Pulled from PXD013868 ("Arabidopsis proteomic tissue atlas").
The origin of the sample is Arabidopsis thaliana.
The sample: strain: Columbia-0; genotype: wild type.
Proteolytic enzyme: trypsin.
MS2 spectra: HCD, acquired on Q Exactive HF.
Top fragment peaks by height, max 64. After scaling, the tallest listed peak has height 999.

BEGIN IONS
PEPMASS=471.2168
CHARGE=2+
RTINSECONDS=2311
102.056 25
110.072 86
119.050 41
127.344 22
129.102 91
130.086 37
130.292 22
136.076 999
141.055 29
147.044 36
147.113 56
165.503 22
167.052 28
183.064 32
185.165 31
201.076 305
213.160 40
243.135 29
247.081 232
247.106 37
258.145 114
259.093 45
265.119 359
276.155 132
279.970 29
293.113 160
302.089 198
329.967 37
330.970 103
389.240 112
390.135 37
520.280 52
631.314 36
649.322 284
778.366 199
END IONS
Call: YEEMIEK
ID confidence: almost certain
Alternatives: nothing close
Modified residues: none | Chemical formula: C41H64N8O15S | Calculated mass: 940.4212 Da | Error: -2.3 ppm | Share of listed intensity explained: 68% | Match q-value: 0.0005 | Measured neutral mass: 940.419 Da
Ion assignments: 102.056 immonium E | 129.102 y1-H2O | 130.086 y1-NH3 | 136.076 immonium Y | 147.113 y1 | 243.135 internal IE | 258.145 y2-H2O | 259.093 internal EE | 265.119 a2 | 276.155 y2 | 293.113 b2 | 389.240 y3 | 390.135 internal EEM | 520.280 y4 | 631.314 y5-H2O | 649.322 y5 | 778.366 y6